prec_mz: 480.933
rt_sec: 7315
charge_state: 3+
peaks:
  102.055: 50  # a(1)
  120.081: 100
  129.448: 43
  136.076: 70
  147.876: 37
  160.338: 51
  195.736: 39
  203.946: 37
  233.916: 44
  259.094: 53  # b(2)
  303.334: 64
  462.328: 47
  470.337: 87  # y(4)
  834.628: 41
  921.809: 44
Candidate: EELEELVEPLLK (60%)

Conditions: The protease here was trypsin. Fragmentation used: HCD.